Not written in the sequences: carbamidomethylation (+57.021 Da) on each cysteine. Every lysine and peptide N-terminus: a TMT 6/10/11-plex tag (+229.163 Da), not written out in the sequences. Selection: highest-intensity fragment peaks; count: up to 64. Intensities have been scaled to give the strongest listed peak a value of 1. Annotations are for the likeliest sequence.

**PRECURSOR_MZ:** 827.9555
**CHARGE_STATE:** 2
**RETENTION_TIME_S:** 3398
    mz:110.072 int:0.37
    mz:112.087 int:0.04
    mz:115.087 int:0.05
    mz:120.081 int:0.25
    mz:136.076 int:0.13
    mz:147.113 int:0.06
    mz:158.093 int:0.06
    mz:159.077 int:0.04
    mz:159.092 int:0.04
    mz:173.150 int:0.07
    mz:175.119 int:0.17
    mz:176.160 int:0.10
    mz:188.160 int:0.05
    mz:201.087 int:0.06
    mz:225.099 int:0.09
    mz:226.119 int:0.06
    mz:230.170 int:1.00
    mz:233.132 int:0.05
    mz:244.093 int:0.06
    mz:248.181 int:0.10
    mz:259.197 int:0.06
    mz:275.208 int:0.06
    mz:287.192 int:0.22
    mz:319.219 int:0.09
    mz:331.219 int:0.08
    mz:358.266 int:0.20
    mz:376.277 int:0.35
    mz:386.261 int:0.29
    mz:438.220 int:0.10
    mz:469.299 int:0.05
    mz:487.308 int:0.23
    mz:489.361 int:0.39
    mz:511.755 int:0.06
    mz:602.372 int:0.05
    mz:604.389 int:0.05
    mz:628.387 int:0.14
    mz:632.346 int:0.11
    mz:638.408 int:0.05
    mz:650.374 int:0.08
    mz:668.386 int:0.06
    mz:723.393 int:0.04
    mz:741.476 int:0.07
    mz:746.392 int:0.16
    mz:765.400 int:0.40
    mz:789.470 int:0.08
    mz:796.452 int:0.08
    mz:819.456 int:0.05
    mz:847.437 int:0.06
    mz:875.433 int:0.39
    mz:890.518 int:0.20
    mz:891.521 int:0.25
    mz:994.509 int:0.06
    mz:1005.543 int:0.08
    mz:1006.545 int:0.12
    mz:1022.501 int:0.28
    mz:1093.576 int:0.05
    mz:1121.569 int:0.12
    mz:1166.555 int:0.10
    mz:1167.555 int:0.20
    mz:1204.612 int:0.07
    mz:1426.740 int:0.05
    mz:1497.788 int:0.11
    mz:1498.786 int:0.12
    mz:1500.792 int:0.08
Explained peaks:
  376.277 y1
  489.361 y2
  604.389 y3
  789.470 y6
  890.518 y7
  1005.543 y8
  287.192 b1
  386.261 b2
  487.308 b3
  650.374 b4
  765.400 b5
  1166.555 b10
  469.299 b3-H2O
  259.197 a1
  358.266 a2
  244.093 int GAD
  136.076 immonium Y
  230.170 tag ion
Candidate sequences: {"GVTYDTGGADIK": 0.99}
PTMs: only the fixed ones
Calculated mass: 1653.8979 Da
Error: -0.9 ppm
Explained intensity: 45%
Backbone bonds with an ion: 9 of 11
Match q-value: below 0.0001
Protein match: Dipeptidase B, isoform A (Dip-B, Q9VFQ9)
Residues: 257-268
Order taken from the database: G7-A9

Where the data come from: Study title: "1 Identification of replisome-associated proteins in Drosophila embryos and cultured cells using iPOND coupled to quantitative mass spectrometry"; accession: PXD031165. Sample organism: Drosophila melanogaster. Conditions of this sample: extract: iPOND streptavidin pull-down of EdU-labelled nascent chromatin; multiplexed conditions: EdU pulse and thymidine chase replicates. Digestion enzyme: trypsin. Fragmentation by HCD.